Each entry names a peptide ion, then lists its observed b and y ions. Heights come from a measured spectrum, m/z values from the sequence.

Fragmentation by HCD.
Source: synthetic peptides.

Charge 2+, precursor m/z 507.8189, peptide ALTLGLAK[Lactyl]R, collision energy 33
175.12	10	y1
185.13	22	b2
280.18	1	y4++
286.18	15	b3
365.23	2	y6++
375.24	5	y2
399.26	1	b4
415.76	1	y7++
446.27	17	y3
456.28	1	b5
559.36	13	y4
616.38	100	y5
729.46	32	y6
830.51	42	y7
943.59	1	y8

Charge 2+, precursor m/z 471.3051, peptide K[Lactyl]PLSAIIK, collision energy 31
147.11	50	y1
260.20	23	y2
298.18	19	b2
341.71	2	b6++
371.25	48	y7++
373.28	5	y3
398.25	7	b7++
411.26	14	b3
444.32	1	y4
498.29	1	b4
531.35	13	y5
569.33	19	b5
644.43	32	y6
682.41	22	b6
741.49	100	y7
795.50	6	b7

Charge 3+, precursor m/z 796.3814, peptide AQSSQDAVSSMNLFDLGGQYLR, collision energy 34
175.12	25	y1
200.10	19	b2
287.14	5	b3
288.20	7	y2
374.17	5	b4
451.27	9	y3
502.23	2	b5
579.32	4	y4
617.25	6	b6
636.35	25	y5
688.29	13	b7
693.37	100	y6
787.36	17	b8
806.45	50	y7
921.48	67	y8
961.42	5	b10
1068.55	59	y9
1181.63	14	y10
1206.51	3	b12
1295.67	12	y11
1600.78	3	y14